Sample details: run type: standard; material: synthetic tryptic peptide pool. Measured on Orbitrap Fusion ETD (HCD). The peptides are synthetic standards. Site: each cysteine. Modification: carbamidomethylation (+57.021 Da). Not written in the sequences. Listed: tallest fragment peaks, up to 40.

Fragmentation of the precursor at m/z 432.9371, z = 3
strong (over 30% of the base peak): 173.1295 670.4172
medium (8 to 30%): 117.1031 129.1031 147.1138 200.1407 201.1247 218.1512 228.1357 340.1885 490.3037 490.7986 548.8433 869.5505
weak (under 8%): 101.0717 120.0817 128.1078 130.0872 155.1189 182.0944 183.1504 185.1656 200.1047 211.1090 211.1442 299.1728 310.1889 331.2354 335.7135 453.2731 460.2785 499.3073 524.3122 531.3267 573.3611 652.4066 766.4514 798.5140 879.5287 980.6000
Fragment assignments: 147.1138 is y1, 218.1512 is y2, 331.2354 is y3, 460.2785 is y4, 573.3611 is y5, 670.4172 is y6, 335.7135 is y6 2+, 798.5140 is y7, 869.5505 is y8, 548.8433 is y10 2+, 201.1247 is b2, 129.1031 is y1-H2O, 130.0872 is y1-NH3, 200.1407 is y2-H2O, 652.4066 is y6-H2O, 490.3037 is y9-H2O 2+, 490.7986 is y9-NH3 2+, 531.3267 is b10-H2O 2+, 173.1295 is a2, 183.1504 is internal-PL-CO, 200.1047 is internal-QA, 211.1442 is internal-PL, 228.1357 is internal-VQ, 299.1728 is internal-VQA, 340.1885 is internal-PLE, 453.2731 is internal-PLEI, 524.3122 is internal-PLEIA, 101.0717 is imm(Q)
Plausible peptides: {"SIVQAKPLEIAK": "very high, 99%"}
Mods: none
Molecular formula: C59H105N15O17
Matched intensity: 89%
Bond coverage: 9 of 11
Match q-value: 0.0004
Cleavage: one end was not made by the enzyme
Order not shown by the fragments: S1-I2, V3-Q4